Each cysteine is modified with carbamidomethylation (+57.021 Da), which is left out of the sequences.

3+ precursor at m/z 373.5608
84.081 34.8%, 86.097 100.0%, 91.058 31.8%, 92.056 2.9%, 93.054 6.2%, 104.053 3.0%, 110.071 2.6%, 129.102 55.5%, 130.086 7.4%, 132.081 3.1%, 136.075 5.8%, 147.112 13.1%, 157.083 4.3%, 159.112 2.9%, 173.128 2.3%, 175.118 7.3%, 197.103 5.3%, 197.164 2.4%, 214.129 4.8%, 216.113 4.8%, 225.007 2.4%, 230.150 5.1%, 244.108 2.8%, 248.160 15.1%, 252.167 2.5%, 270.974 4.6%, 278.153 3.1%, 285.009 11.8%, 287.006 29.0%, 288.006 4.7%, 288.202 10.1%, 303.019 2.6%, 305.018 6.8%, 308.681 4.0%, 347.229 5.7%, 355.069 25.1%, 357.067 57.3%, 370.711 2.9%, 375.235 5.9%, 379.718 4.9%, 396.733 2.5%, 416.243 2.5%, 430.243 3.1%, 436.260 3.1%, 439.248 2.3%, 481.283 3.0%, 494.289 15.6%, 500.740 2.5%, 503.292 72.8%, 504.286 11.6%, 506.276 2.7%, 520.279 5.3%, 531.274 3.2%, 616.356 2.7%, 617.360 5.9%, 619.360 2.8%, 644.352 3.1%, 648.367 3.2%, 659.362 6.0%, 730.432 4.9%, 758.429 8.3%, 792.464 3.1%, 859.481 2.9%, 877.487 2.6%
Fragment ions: 147.112 y1 +K | 248.160 y2 +T | 347.229 y3 +V | 792.464 y7 | 396.733 y7++ | 503.292 y9++ +GR | 481.283 b5 | 644.352 b6 +Y | 436.260 b8++ +KV | 129.102 y1-H2O | 130.086 y1-NH3 | 230.150 y2-H2O | 494.289 y9-H2O++ | 616.356 a6 | 84.081 imm. K-NH3 | 86.097 imm. L/I | 136.075 imm. Y
Likeliest peptide: IGRPGYKVTK
Confidence: 99%
Next best: none in contention
Monoisotopic mass: 1117.6608 Da | Error: -0.2 ppm | Matched intensity: 51% | Bond coverage: 7 of 9 | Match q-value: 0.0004 | Measured neutral mass: 1117.661 Da

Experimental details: Species in the dataset: Homo sapiens and Mus musculus. Digestion protease: trypsin. For these measurements the instrument was Q Exactive.